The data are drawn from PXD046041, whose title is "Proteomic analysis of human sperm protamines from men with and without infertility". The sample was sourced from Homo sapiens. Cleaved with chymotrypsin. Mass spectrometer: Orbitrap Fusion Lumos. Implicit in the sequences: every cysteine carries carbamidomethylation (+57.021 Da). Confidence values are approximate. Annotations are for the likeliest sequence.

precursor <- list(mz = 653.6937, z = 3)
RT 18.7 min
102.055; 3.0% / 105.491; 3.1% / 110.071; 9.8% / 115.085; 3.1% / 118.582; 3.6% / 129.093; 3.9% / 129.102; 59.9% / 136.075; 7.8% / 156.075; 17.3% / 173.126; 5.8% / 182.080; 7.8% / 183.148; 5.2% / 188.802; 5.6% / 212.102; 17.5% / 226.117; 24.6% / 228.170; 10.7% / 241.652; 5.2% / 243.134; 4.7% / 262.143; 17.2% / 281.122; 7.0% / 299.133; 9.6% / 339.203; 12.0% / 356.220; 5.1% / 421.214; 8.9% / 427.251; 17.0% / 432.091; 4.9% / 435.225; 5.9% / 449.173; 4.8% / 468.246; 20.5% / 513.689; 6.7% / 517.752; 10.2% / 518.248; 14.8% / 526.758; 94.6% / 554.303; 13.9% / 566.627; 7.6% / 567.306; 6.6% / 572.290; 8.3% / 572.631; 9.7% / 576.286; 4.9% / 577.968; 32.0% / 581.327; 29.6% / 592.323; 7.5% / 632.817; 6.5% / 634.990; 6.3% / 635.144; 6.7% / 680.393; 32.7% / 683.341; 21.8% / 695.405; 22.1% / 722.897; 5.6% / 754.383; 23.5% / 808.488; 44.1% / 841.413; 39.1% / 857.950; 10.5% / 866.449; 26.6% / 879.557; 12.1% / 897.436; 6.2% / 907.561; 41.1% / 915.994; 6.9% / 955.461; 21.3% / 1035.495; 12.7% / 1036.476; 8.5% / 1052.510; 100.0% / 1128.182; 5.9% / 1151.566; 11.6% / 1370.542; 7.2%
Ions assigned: Imm-E (102.055) | Imm-H (110.071) | y1 (156.075) | int PN (212.102) | int PQ (226.117) | b2 (228.170) | int LE (243.134) | int PNS-H2O (281.122) | int PNS (299.133) | b6-H2O^2 (339.203) | int LEI (356.220) | y7^2 (421.214) | int PQLE (468.246) | y9-H2O^2 (517.752) | y9-NH3^2 (518.248) | y9^2 (526.758) | y4 (554.303) | y10^2 (576.286) | y15^3 (577.968) | int PQLEI (581.327) | int PQLEIV (680.393) | y5 (683.341) | b6 (695.405) | y6 (754.383) | b7 (808.488) | y7 (841.413) | y15-NH3^2 (857.950) | y15^2 (866.449) | a8 (879.557) | b8 (907.561) | y16^2 (915.994) | y8 (955.461) | y9-NH3 (1035.495) | y9 (1052.510) | y10 (1151.566)
Sequence: KVPQLEIVPNSAEERLH
Confidence in the match: 0.99
PTMs: none; Formula: C86H143N25O27; Theoretical neutral mass: 1958.0585 Da; Precursor neutral mass: 1958.059 Da; Termini: one end was not made by the enzyme; Residues the ladder does not order: P3-E6, E14-L16